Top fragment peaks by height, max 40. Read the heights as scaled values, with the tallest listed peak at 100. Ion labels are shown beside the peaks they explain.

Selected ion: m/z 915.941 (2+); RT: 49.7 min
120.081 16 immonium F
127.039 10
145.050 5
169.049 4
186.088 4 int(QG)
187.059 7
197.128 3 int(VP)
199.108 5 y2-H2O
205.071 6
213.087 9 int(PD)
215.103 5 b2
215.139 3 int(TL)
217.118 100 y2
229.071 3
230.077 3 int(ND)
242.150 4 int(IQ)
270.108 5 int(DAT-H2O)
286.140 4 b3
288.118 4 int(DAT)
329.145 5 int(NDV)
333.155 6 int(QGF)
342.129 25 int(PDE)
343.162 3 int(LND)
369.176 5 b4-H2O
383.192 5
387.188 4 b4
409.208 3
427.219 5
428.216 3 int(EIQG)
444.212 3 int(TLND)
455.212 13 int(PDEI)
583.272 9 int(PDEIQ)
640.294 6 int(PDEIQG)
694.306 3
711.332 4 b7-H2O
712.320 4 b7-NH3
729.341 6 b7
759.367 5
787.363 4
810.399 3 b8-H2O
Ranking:
- VDATLNDVPDEIQGFPT, probability 90%
Mods: none | Formula: C80H123N19O30 | Monoisotopic mass: 1829.8683 Da | Matched intensity: 81% | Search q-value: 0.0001 | Measured neutral mass: 1829.867 Da | Residues the ladder does not order: V1-D2, L5-D7, V8-F15, P16-T17

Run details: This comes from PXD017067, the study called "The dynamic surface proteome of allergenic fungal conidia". Experimental condition: organism: Alternaria alternata; material: resting conidia. The peptides come from proteins digested with trypsin. Tandem mass spectra were obtained on Q Exactive.